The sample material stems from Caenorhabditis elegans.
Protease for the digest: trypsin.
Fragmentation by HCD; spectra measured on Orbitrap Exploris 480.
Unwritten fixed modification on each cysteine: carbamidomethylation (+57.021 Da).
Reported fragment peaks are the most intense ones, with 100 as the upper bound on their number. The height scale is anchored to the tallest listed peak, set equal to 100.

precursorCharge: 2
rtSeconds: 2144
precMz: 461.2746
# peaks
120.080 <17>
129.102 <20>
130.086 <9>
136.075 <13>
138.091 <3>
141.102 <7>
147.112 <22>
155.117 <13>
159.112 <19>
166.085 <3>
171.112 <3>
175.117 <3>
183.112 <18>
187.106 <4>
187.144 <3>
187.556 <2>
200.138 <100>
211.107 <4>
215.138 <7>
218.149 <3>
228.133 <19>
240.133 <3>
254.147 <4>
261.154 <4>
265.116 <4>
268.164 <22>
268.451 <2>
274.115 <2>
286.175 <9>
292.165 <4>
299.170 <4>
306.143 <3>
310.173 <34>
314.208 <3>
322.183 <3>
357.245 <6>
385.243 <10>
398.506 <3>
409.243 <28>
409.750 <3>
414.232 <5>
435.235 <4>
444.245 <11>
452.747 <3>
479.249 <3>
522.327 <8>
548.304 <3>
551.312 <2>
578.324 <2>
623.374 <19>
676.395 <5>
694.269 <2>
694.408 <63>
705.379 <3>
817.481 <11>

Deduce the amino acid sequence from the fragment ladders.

Neutral precursor mass: 920.535 Da, from m/z 461.2746 at charge 2+.

y series, C-terminal end first, starting from the mass of water plus a proton (19.018):
y1 147.112: +128.094 = K
y2 310.173: +163.061 = Y
y3 409.243: +99.070 = V
y4 522.327: +113.084 = L/I
y5 623.374: +101.047 = T
y6 694.408: +71.034 = A
Delta (MH+ - last y): 227.13 = a gap (could be A + R, or L/I + N, or Q + V, in either order)

Starting from a proton (1.007), the b series reads from the N-terminus:
b2 228.133: +227.126 = a gap (could be A + R, or L/I + N, or Q + V, in either order)
b3 299.170: +71.037 = A

Together the steps give [227.126]ATLVYK, with each open stretch written as its mass. L = Leu or Ile.

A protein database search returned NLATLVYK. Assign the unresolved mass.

227.126 Da is NL, whose residues add up to 227.127.
Whole peptide: calculated 920.533 Da, measured 920.535.

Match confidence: very high, 99%
Matched peaks: {"a2": 200.14, "y6": 694.41, "y2": 310.17, "y3": 409.24, "internal LAT-H2O": 268.16, "y1": 147.11, "y1-H2O": 129.10, "y5": 623.37, "b2": 228.13, "imm Y": 136.08, "internal ATLV": 385.24, "y1-NH3": 130.09, "internal LAT": 286.18, "y4": 522.33, "internal TL": 215.14, "y6-H2O": 676.40, "b2-NH3": 211.11, "y2-H2O": 292.17, "b3": 299.17, "internal TLV": 314.21, "internal TL-CO": 187.14}